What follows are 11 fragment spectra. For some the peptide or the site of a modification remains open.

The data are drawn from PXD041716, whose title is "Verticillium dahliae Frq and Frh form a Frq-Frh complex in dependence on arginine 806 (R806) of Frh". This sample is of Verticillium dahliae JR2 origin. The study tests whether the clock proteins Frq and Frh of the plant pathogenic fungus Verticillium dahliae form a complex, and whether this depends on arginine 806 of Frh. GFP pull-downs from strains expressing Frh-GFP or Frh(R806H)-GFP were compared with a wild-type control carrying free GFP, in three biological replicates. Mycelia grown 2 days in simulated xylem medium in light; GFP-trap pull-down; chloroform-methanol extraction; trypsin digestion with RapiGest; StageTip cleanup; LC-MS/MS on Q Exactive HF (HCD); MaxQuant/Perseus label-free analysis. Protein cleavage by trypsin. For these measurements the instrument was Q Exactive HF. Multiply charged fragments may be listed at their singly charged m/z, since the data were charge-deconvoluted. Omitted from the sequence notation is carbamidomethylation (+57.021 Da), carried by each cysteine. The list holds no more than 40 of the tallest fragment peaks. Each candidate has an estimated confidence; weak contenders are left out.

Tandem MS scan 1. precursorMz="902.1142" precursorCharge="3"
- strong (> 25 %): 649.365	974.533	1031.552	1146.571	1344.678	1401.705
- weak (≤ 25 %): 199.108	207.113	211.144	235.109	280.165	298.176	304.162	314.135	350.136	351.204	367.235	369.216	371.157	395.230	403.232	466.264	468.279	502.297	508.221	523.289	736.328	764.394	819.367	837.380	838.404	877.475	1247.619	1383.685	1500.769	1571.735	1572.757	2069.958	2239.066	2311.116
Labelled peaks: 367.235 (a4+), 395.230 (b4+), 466.264 (b5+), 523.289 (b6+), 877.475 (b10-H2O+), 1146.571 (y21-H2O++), 1571.735 (y13+), 2239.066 (y20+), 2311.116 (b22+)
First choice: (pyro)-QGILAGLSATTHPDFLTTFENLCSK (60%)

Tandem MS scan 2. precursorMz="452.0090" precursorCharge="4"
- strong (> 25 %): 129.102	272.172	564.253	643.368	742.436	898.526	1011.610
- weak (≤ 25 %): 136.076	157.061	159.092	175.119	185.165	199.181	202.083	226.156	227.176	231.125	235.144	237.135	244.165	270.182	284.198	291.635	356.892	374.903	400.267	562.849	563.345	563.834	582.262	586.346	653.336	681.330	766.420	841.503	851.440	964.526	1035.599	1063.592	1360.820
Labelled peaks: 159.092 (immonium W), 175.119 (y1+), 199.181 (internal-IL-CO), 202.083 (b2+), 226.156 (internal-KP), 227.176 (internal-IL), 237.135 (internal-HV), 270.182 (internal-LGV), 272.172 (y2+), 284.198 (internal-ILG), 291.635 (b5++), 400.267 (y3+), 562.849 (y10++), 564.253 (b5-H2O+), 582.262 (b5+), 586.346 (y4+), 643.368 (y5+), 653.336 (a6+), 681.330 (b6+), 742.436 (y6+), 841.503 (y7+), 898.526 (y8+), 964.526 (b9+), 1011.610 (y9+), 1035.599 (a10+), 1063.592 (b10+), 1360.820 (y12+)
First choice: SNDKHVILGVVGWKPR (99%)

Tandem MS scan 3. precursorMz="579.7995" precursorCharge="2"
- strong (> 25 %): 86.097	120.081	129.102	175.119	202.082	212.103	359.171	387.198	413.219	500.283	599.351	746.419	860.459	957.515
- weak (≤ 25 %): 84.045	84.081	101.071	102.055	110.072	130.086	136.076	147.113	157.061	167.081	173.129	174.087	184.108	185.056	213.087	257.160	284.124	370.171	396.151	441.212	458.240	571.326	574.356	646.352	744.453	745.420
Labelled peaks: 86.097 (immonium L/I), 120.081 (immonium F), 174.087 (a2+), 175.119 (y1+), 184.108 (internal-NP-CO), 185.056 (b2-NH3+), 202.082 (b2+), 212.103 (internal-NP), 213.087 (internal-PD), 359.171 (internal-PNF), 370.171 (y3-NH3+), 387.198 (y3+), 396.151 (b4-NH3+), 458.240 (internal-PNFV), 500.283 (y4+), 571.326 (internal-PNFVL), 599.351 (y5+), 746.419 (y6+), 860.459 (y7+), 957.515 (y8+)
First choice: SNPNFVLPDR (99%)

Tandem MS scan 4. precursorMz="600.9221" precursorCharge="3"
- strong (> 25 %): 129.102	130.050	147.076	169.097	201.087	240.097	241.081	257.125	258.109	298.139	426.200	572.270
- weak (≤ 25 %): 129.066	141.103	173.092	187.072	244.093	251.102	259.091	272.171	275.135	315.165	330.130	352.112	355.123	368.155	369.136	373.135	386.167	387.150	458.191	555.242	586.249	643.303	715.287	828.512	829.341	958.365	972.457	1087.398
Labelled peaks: 129.066 (y1-H2O+), 130.050 (y1-NH3+), 141.103 (internal-AP-CO), 147.076 (y1+), 169.097 (internal-AP), 173.092 (a2+), 187.072 (internal-EG), 201.087 (b2+), 241.081 (internal-EE-H2O), 244.093 (internal-EGG), 257.125 (y2-H2O+), 258.109 (y2-NH3+), 259.091 (internal-EE), 275.135 (y2+), 298.139 (internal-PAE), 330.130 (b3+), 373.135 (internal-EGGE), 386.167 (y3-H2O+), 387.150 (y3-NH3+), 426.200 (internal-PAEQ), 458.191 (b4+), 555.242 (y5-NH3+), 572.270 (y5+), 586.249 (b5+), 643.303 (y6+), 715.287 (b6+), 829.341 (b8+), 958.365 (b9+), 1087.398 (b10+)
First choice: AEEQQEGGEEAAPAEQQ (99%)

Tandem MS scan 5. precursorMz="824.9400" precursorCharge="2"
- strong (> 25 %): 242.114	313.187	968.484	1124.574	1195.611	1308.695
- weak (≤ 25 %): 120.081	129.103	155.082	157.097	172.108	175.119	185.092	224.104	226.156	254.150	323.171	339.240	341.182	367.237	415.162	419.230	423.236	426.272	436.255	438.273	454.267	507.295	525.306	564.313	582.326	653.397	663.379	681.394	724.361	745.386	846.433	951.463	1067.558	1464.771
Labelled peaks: 120.081 (immonium F), 155.082 (internal-PG), 157.097 (a2+), 175.119 (y1+), 185.092 (b2+), 224.104 (b3-H2O+), 242.114 (b3+), 254.150 (internal-PGV), 313.187 (a4+), 323.171 (b4-H2O+), 341.182 (b4+), 367.237 (internal-PGVL), 423.236 (y3+), 426.272 (a5+), 436.255 (b5-H2O+), 438.273 (internal-PGVLA), 454.267 (b5+), 507.295 (b6-H2O+), 525.306 (b6+), 564.313 (b7-H2O+), 582.326 (b7+), 653.397 (a8+), 663.379 (b8-H2O+), 681.394 (b8+), 724.361 (y6+), 951.463 (y8-NH3+), 968.484 (y8+), 1067.558 (y9+), 1124.574 (y10+), 1195.611 (y11+), 1308.695 (y12+)
First choice: SPGVLAGVPFATETFR (99%)

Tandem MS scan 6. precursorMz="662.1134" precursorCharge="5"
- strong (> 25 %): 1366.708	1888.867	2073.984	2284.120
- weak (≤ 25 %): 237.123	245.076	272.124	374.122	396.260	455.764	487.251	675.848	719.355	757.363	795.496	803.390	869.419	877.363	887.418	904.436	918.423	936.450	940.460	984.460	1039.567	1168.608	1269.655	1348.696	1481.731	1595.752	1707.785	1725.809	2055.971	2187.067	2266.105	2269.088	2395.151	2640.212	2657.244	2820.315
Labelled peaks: 245.076 (internal-DE), 374.122 (internal-DEE), 396.260 (internal-PLGK), 455.764 (y7++), 487.251 (b5+), 795.496 (y6+), 877.363 (b8-NH3+), 1039.567 (y8+), 1168.608 (y9+), 1269.655 (y10+), 1348.696 (y11-H2O+), 1366.708 (y11+), 1481.731 (y12+), 1707.785 (y14-H2O+), 1725.809 (y14+), 1888.867 (y15+), 2055.971 (y17-H2O+), 2073.984 (y17+), 2187.067 (y18+), 2266.105 (y19-H2O+), 2284.120 (y19+), 2395.151 (y20-H2O+), 2640.212 (y22-NH3+), 2657.244 (y22+), 2820.315 (y23+)
First choice: AVTNTYDEEPLGKYEDDPTEEDLHTLRR (99%)

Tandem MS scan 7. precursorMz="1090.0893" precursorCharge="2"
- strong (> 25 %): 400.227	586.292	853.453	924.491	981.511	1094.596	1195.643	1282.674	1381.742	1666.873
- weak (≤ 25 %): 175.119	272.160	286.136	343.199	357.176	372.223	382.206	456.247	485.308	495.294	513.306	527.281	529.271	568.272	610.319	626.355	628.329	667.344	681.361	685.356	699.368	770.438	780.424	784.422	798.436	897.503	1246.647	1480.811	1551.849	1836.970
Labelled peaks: 175.119 (y1+), 272.160 (b3+), 343.199 (b4+), 357.176 (internal-AGID), 382.206 (b5-H2O+), 400.227 (y3+), 485.308 (a6+), 495.294 (b6-H2O+), 513.306 (b6+), 529.271 (y4+), 586.292 (y5+), 610.319 (b7-H2O+), 628.329 (b7+), 681.361 (b8-H2O+), 685.356 (y6+), 699.368 (b8+), 770.438 (a9+), 780.424 (b9-H2O+), 798.436 (b9+), 853.453 (y8+), 897.503 (b10+), 924.491 (y9+), 981.511 (y10+), 1094.596 (y11+), 1195.643 (y12+), 1282.674 (y13+), 1381.742 (y14+), 1480.811 (y15+), 1551.849 (y16+), 1666.873 (y17+), 1836.970 (y19+)
First choice: SALAGIDAVVSTLGAPAVGEPQR (99%)

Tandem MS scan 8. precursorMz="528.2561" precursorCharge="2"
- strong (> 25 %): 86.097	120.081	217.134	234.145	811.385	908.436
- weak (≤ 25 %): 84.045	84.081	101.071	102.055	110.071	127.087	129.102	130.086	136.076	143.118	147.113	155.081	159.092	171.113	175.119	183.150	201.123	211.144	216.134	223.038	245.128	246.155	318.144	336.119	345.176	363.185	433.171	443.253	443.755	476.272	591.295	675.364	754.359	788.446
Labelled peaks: 84.045 (immonium E-H2O), 84.081 (immonium K-NH3), 86.097 (immonium L/I), 102.055 (immonium E), 120.081 (immonium F), 127.087 (internal-PG-CO), 129.102 (y1-H2O+), 130.086 (y1-NH3+), 136.076 (immonium Y), 147.113 (y1+), 155.081 (internal-PG), 216.134 (y2-H2O+), 217.134 (a2+), 234.145 (y2+), 245.128 (b2+), 318.144 (internal-PGY), 336.119 (internal-GYD), 345.176 (y3-H2O+), 363.185 (y3+), 433.171 (internal-PGYD), 476.272 (y4+), 591.295 (y5+), 754.359 (y6+), 811.385 (y7+), 908.436 (y8+)
First choice: FPGYDIESK (99%)

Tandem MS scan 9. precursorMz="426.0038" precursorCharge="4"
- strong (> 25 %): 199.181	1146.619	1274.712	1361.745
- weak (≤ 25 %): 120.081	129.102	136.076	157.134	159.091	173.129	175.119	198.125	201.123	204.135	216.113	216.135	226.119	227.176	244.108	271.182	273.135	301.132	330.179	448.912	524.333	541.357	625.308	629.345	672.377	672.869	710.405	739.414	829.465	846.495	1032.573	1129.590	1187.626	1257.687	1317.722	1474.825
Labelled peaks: 120.081 (immonium F), 159.091 (immonium W), 173.129 (internal-IS-CO), 175.119 (y1+), 198.125 (internal-SK-H2O), 199.181 (a2+), 201.123 (internal-IS), 216.113 (internal-WG-CO), 216.135 (internal-SK), 227.176 (b2+), 244.108 (internal-WG), 271.182 (y4++), 273.135 (internal-NW-CO), 301.132 (internal-NW), 330.179 (internal-SKN), 524.333 (y4-NH3+), 541.357 (y4+), 672.377 (y11-H2O++), 672.869 (y11-NH3++), 829.465 (y7-NH3+), 846.495 (y7+), 1032.573 (y8+), 1129.590 (y9-NH3+), 1146.619 (y9+), 1274.712 (y10+), 1361.745 (y11+), 1474.825 (y12+)
First choice: IIISKNWGFTPLRR (99%)

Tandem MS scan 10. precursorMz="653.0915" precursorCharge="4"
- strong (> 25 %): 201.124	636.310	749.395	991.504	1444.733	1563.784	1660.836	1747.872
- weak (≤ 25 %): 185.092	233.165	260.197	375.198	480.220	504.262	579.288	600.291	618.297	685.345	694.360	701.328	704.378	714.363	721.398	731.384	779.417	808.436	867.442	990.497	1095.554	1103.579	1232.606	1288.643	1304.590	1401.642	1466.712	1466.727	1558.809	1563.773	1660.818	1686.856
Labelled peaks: 185.092 (internal-SP), 201.124 (internal-IS), 260.197 (y2+), 375.198 (b8++), 480.220 (b5+), 504.262 (y4+), 579.288 (b6+), 600.291 (internal-PHHDI), 618.297 (b7-H2O+), 636.310 (b7+), 685.345 (y11++), 704.378 (y6+), 721.398 (a8+), 731.384 (b8-H2O+), 749.395 (b8+), 867.442 (y7+), 1095.554 (y9+), 1232.606 (y10+), 1466.727 (y12+), 1563.784 (y13+), 1660.836 (y14+), 1747.872 (y15+)
First choice: HSTPGVGLISPPPHHDIYSIEDLK (99%)

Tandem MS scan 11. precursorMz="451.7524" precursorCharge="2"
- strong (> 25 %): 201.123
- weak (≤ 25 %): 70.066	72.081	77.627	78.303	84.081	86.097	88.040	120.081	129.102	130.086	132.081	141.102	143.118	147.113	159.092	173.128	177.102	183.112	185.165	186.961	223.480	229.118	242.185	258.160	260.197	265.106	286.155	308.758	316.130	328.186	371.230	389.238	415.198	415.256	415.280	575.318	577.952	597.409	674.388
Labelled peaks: 72.081 (immonium V), 84.081 (immonium K-NH3), 86.097 (immonium L/I), 88.040 (a1+), 129.102 (y1-H2O+), 130.086 (y1-NH3+), 147.113 (y1+), 159.092 (immonium W), 201.123 (a2+), 229.118 (b2+), 242.185 (y2-H2O+), 258.160 (internal-VW-CO), 260.197 (y2+), 286.155 (internal-VW), 316.130 (internal-WE), 328.186 (b3+), 371.230 (y3-H2O+), 389.238 (y3+), 415.198 (internal-VWE), 575.318 (y4+), 674.388 (y5+)
First choice: DLVWEIK (99%)